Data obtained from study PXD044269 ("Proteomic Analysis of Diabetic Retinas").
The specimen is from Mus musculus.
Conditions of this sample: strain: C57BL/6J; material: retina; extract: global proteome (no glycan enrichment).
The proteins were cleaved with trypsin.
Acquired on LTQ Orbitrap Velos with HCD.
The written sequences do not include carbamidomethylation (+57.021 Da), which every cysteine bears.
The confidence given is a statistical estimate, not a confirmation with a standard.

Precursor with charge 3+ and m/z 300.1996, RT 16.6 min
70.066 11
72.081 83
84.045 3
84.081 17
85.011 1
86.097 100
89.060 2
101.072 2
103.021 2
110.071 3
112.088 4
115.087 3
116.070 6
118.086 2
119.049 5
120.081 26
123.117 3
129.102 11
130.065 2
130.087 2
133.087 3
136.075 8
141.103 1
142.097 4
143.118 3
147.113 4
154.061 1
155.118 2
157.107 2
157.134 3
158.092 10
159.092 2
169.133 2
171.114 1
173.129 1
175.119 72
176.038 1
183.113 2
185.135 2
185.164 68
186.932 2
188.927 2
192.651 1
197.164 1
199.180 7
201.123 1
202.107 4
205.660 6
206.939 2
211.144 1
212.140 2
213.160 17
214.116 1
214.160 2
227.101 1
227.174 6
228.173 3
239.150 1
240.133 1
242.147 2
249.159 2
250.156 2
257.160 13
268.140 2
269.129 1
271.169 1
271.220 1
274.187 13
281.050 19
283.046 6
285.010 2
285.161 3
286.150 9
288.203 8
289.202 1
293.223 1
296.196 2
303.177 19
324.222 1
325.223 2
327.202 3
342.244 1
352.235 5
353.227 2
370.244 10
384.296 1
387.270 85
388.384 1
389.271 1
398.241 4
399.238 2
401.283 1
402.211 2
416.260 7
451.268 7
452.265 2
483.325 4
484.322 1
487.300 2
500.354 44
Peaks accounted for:
| m/z | ion |
|---|---|
| 72.081 | imm(V) |
| 84.045 | imm(Q-NH3) |
| 84.081 | imm(K-NH3) |
| 86.097 | imm(L/I) |
| 101.072 | imm(Q) |
| 112.088 | imm(R-NH3) |
| 141.103 | b3-H2O++ |
| 157.107 | y1-H2O+ |
| 158.092 | y1-NH3+ |
| 175.119 | y1+ |
| 211.144 | b2-NH3+ |
| 228.173 | b2+ |
| 288.203 | y2+ |
| 399.238 | y3-NH3+ |
| 416.260 | y3+ |
| 483.325 | b5+ |
| 487.300 | y4+ |
Top candidate: KVALAQLR
Reliability: 0.70
Neutral mass: 897.577 Da